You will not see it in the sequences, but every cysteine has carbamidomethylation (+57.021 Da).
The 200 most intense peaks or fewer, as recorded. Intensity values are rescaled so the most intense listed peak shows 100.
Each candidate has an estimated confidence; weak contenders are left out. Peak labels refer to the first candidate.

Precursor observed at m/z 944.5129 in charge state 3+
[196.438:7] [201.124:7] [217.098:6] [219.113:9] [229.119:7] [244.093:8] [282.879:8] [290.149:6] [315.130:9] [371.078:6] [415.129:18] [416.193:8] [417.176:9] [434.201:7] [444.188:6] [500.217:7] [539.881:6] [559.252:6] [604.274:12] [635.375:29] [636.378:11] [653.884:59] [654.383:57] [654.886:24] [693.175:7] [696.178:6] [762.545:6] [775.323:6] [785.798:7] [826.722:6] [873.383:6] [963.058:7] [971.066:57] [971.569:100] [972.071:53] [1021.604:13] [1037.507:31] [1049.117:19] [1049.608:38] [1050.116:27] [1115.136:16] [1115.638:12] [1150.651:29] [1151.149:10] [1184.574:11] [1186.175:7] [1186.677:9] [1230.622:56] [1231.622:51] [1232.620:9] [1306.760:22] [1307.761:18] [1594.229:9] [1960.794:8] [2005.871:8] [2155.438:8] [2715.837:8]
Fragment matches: b3 at 244.093, AFA internal at 290.149, b4 at 315.130, b5-H2O at 444.188, b7 at 604.274, PPVLID internal at 635.375, PPVLID internal 13C at 636.378, y13 2+ at 653.884, y13 2+ 13C at 654.383, y13 2+ 13C2 at 654.886, y19 2+ at 971.066, y19 2+ 13C at 971.569, y19 2+ 13C2 at 972.071, y21 2+ at 1049.117, b13 at 1184.574, y13 at 1306.760, y13 13C at 1307.761
Potential peptides:
  AGDAFAAMGVPPVLIDPLSASGPGRPLVR (very likely)
Mods: none | Calculated mass: 2830.5164 Da | Mass error: +0.2 ppm | Explained intensity: 50% | Cleavages seen: 7 of 28 | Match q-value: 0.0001 | From protein: Protein MON2 homolog (MON2, A0A671Z071) | Location: 1194-1222 | Species: Sparus aurata | Observed mass: 2830.517 Da

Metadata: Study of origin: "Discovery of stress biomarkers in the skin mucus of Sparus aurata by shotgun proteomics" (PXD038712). The sample is from Sparus aurata. Sample conditions: material: skin mucus; treatment: hypoxia. The proteins were cleaved with trypsin. The peptides were measured on Q Exactive.